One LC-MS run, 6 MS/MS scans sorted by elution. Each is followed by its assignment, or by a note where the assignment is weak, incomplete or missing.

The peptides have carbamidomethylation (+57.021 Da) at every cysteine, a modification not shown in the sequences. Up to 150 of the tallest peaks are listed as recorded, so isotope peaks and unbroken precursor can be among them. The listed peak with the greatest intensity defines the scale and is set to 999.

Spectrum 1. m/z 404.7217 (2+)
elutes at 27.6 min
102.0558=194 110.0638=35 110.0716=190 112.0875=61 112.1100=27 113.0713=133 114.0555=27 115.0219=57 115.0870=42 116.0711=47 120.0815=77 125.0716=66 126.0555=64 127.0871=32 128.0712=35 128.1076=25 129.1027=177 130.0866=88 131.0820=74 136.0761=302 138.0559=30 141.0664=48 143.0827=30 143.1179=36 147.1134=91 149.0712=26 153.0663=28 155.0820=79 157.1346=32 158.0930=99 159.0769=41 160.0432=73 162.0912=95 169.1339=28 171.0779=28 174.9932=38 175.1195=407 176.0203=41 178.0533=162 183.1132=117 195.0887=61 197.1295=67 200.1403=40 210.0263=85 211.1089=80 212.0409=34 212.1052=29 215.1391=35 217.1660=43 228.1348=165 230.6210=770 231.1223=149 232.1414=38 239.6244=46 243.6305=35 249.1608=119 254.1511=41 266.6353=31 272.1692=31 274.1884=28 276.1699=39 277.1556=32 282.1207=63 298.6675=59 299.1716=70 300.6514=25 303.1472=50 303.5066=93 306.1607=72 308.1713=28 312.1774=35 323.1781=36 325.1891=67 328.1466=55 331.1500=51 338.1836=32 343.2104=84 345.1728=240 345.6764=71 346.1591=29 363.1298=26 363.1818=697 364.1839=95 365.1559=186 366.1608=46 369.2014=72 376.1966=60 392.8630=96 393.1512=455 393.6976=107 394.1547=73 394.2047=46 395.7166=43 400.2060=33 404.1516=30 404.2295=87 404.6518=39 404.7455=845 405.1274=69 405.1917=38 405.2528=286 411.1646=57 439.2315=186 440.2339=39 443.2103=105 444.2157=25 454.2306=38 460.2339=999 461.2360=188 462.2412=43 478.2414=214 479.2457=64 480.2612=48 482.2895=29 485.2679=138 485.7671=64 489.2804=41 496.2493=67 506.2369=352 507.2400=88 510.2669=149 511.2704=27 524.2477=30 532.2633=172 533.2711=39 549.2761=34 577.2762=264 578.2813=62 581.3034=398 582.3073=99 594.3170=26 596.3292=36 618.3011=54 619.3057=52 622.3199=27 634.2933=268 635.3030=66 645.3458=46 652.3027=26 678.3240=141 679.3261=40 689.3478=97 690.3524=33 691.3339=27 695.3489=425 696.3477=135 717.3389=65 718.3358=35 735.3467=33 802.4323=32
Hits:
1. INAAYRT - strong, 85%
Modifications: none
Annotation: 102.06: y1-H2O, 112.09: Imm-R-NH3, 136.08: Imm-Y, 200.14: a2, 211.11: b2-NH3, 228.13: b2, 276.17: y2, 299.17: b3, 395.72: precursor-H2O^2+, 439.23: y3, 440.23: y3 isotope, 510.27: y4, 511.27: y4 isotope, 581.30: y5, 582.31: y5 isotope, 678.32: y6-NH3, 679.33: y6-NH3 isotope, 695.35: y6, 696.35: y6 isotope

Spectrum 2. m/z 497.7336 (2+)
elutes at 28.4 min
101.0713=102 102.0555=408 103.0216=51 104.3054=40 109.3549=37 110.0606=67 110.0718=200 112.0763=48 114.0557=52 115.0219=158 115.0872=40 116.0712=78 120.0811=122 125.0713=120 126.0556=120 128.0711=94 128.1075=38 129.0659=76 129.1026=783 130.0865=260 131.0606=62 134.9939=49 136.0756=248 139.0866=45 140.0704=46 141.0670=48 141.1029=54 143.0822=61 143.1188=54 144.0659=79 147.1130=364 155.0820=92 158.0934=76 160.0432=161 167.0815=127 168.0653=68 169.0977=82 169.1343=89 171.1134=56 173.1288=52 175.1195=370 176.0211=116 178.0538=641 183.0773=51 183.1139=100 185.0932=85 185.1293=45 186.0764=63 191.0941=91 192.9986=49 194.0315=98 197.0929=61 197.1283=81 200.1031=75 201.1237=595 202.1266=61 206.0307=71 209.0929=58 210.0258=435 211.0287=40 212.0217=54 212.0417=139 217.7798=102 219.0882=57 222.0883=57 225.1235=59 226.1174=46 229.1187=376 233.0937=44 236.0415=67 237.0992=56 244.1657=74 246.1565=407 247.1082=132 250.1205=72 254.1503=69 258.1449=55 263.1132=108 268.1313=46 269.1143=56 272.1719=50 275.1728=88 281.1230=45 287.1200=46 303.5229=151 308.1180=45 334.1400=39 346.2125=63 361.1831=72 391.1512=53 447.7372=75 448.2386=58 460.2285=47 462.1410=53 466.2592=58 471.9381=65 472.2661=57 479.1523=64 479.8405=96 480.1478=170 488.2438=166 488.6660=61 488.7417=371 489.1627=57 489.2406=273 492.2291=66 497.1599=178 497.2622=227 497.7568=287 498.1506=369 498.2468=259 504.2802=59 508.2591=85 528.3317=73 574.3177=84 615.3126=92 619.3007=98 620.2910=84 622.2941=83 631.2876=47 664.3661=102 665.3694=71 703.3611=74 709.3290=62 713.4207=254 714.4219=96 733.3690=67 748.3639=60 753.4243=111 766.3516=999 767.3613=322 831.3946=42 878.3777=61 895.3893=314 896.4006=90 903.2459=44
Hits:
1. VEGSNFDAR - very strong, 99%
Modifications: none; From protein: Protein translocase subunit SecA (secA, A0ABT6TU30)
Annotation: 102.06: Imm-E, 120.08: Imm-F, 158.09: y1-NH3, 175.12: y1, 201.12: a2, 202.13: a2 isotope, 229.12: b2, 246.16: y2, 258.14: a3, 268.13: b3-H2O, 334.14: FDA internal, 361.18: y3, 508.26: y4, 622.29: y5, 709.33: y6, 766.35: y7, 767.36: y7 isotope, 895.39: y8, 896.40: y8 isotope

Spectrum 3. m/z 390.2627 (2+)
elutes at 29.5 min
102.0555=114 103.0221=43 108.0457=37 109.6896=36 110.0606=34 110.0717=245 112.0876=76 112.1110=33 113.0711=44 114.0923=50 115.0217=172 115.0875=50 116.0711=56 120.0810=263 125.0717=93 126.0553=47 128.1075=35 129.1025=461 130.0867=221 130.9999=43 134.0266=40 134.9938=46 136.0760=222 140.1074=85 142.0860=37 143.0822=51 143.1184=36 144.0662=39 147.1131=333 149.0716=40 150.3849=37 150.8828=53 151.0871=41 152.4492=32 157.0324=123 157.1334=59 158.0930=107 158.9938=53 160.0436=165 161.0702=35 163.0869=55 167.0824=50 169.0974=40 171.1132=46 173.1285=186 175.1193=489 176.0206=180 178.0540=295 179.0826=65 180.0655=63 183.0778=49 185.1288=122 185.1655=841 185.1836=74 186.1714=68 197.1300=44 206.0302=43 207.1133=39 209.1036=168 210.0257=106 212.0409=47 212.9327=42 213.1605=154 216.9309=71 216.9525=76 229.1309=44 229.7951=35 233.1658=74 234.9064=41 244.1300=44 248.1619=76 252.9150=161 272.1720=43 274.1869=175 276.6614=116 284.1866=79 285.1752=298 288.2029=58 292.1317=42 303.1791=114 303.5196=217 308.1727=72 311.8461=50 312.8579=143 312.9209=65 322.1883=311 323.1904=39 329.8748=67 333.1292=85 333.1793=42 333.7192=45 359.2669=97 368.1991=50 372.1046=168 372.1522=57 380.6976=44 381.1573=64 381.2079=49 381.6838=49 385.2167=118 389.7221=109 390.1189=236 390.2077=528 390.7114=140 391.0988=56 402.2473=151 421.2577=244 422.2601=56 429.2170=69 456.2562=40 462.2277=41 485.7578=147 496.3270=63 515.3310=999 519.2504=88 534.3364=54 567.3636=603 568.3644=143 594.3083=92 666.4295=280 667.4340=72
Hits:
1. LVAHIVK - strong, 90%
Modifications: none
Annotation: 110.07: Imm-H, 129.10: y1-H2O, 130.09: y1-NH3, 147.11: y1, 185.17: a2, 213.16: b2, 284.19: y5^2+, 308.17: VAH internal, 322.19: AHI internal, 323.19: AHI internal isotope, 333.72: y6^2+, 359.27: y3, 421.26: b4, 422.26: b4 isotope, 496.33: y4, 534.34: b5, 567.36: y5, 568.36: y5 isotope, 666.43: y6, 667.43: y6 isotope

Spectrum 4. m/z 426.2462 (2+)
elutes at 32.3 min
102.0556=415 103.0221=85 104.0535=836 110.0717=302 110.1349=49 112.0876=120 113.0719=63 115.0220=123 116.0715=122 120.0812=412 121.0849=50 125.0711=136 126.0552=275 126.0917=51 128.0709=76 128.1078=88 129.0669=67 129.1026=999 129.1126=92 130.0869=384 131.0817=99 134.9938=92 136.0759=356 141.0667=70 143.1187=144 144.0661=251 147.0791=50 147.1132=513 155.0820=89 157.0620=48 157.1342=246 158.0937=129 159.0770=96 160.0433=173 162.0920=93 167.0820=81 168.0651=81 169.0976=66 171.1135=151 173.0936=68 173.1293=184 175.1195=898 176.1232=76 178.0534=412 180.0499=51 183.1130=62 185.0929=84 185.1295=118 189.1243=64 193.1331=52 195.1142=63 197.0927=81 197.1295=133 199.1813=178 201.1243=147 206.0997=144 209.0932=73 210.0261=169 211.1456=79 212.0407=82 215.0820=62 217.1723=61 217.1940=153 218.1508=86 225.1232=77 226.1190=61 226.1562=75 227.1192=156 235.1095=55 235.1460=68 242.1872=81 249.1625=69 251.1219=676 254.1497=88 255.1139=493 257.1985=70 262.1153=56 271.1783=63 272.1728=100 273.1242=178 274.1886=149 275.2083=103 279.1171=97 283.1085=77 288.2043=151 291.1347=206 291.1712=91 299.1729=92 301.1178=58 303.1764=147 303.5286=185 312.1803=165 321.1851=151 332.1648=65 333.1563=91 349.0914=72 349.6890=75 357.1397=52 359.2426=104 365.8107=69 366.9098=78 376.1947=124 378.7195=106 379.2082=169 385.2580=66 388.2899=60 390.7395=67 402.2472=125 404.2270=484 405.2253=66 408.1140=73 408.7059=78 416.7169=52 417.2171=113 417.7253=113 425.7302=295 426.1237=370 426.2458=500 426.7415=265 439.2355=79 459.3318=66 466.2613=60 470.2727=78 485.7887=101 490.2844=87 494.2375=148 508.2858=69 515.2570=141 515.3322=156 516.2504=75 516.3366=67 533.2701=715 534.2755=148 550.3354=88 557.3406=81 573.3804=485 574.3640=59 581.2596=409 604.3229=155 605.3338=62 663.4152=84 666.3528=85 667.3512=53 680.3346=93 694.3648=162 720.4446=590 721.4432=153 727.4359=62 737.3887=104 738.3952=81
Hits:
1. MFNALKK - very weak, 25%
Annotation: 104.05: Imm-M, 120.08: Imm-F, 121.08: Imm-F isotope, 129.10: y1-H2O, 130.09: y1-NH3, 147.11: y1, 251.12: a2, 257.20: y2-H2O, 275.21: y2, 279.12: b2, 299.17: NAL internal, 333.16: FNA internal, 388.29: y3, 426.25: precursor^2+, 459.33: y4, 720.44: y6, 721.44: y6 isotope

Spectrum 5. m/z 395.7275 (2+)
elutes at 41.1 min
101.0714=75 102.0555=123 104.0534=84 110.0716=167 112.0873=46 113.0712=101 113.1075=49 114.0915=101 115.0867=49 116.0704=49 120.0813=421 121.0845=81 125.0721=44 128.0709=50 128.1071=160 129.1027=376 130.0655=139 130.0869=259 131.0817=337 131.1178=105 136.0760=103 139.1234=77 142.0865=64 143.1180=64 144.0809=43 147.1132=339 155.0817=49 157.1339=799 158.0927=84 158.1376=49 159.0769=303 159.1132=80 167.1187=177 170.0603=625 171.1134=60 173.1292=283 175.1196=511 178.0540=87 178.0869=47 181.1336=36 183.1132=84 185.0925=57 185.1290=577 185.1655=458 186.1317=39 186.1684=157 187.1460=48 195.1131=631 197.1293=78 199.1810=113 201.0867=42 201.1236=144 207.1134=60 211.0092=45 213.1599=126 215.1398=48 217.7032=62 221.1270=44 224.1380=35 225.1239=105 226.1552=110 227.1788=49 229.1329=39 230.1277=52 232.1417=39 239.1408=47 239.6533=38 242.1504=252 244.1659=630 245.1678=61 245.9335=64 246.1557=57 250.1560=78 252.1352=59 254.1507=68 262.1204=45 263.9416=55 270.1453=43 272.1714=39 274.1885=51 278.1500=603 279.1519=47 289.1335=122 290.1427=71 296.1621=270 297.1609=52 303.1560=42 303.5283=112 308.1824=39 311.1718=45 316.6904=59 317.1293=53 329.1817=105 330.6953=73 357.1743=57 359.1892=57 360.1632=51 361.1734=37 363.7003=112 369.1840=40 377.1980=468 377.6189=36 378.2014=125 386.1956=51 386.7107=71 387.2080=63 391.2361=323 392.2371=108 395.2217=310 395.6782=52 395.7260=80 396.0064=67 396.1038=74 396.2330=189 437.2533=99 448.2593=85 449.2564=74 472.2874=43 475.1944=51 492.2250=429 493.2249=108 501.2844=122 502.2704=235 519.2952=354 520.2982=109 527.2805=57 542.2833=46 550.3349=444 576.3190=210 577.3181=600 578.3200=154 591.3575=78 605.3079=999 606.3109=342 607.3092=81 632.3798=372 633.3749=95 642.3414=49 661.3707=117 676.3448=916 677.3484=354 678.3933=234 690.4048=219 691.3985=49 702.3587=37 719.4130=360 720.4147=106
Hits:
1. ASIQFPK - strong, 95%
Modifications: none; From protein: Beta-glucosidase (KB449_19710, A0ABT6TK43)
Annotation: 101.07: Imm-Q, 120.08: Imm-F, 121.08: Imm-F isotope, 129.10: y1-H2O, 130.09: y1-NH3, 131.08: a2, 147.11: y1, 159.08: b2, 226.16: y2-H2O, 244.17: y2, 245.17: y2 isotope, 254.15: b3-H2O, 308.18: y5-NH3^2+, 311.17: SIQ-H2O internal, 316.69: y5^2+, 329.18: SIQ internal, 391.24: y3, 392.24: y3 isotope, 395.73: precursor^2+, 501.28: y4-H2O, 502.27: y4-NH3, 519.30: y4, 520.30: y4 isotope, 632.38: y5, 719.41: y6, 720.41: y6 isotope

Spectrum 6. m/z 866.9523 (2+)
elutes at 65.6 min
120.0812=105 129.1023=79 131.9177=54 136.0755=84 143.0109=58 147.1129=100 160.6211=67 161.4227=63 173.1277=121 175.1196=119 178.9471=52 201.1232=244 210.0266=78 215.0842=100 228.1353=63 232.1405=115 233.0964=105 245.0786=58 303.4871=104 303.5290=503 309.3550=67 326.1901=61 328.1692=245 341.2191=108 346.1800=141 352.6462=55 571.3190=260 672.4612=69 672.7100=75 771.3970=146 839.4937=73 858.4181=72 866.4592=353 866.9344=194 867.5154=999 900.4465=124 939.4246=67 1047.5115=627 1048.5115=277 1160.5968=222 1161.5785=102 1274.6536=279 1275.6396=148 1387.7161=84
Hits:
1. MTILNIFEAEPLEGR - very strong, 99%
Modifications: none; From protein: Flagellar motor switch protein FliM (DFP98_103262, A0A3D9KJS7)
Annotation: 120.08: Imm-F, 175.12: y1, 215.08: b2-H2O, 228.14: LN internal, 232.14: y2, 233.10: b2, 328.17: b3-H2O, 341.22: ILN internal, 346.18: b3, 571.32: y5, 771.40: y7, 900.45: y8, 1047.51: y9, 1048.51: y9 isotope, 1160.60: y10, 1274.65: y11, 1387.72: y12

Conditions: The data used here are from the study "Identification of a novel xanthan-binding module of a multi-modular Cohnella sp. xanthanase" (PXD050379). The sample originates from Cohnella sp. The sample: strain: 56 VKM B-36720; genome: JAZDQE000000000; material: culture supernatant (secretome); extract: in-gel tryptic digest. Proteolysis was carried out with trypsin. Fragment spectra were generated by HCD and measured on Q Exactive HF.